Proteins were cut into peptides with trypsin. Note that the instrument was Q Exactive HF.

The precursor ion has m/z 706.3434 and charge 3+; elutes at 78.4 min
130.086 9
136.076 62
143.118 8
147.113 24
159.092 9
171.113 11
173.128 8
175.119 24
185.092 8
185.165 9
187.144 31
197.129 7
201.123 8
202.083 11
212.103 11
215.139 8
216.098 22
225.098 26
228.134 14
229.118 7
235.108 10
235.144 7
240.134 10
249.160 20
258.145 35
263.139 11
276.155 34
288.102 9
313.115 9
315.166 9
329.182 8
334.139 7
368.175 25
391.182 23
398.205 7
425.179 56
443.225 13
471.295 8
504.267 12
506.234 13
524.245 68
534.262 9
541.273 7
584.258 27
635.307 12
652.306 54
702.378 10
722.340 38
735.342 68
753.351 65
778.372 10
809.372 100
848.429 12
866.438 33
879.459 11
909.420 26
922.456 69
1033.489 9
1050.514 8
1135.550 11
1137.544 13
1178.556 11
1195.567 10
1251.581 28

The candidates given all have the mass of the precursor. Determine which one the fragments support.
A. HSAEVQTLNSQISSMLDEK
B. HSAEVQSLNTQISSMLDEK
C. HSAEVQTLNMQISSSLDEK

Choice A, HSAEVQTLNSQISSMLDEK. A count of matched b and y ions gives 19 for A, 15 for B and 12 for C.

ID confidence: 0.99
Explained peaks: [(130.086, "y1-NH3"), (147.113, "y1"), (173.128, "int IS-CO"), (187.144, "int TL-CO"), (197.129, "int TL-H2O"), (201.123, "int IS"), (202.083, "int NS"), (215.139, "int TL"), (216.098, "int SQ"), (225.098, "b2"), (228.134, "int VQ"), (229.118, "int EV"), (258.145, "y2-H2O"), (276.155, "y2"), (315.166, "int LNS"), (329.182, "int VQT"), (368.175, "b7-H2O^2+"), (391.182, "y3"), (425.179, "b4"), (443.225, "int LNSQ"), (504.267, "y4"), (506.234, "b5-H2O"), (524.245, "b5"), (534.262, "b10^2+"), (635.307, "y5"), (652.306, "b6"), (722.340, "y6"), (735.342, "b7-H2O"), (753.351, "b7"), (809.372, "y7"), (848.429, "b8-H2O"), (866.438, "b8"), (922.456, "y8"), (1033.489, "y9-NH3"), (1050.514, "y9"), (1137.544, "y10"), (1195.567, "b11"), (1251.581, "y11")]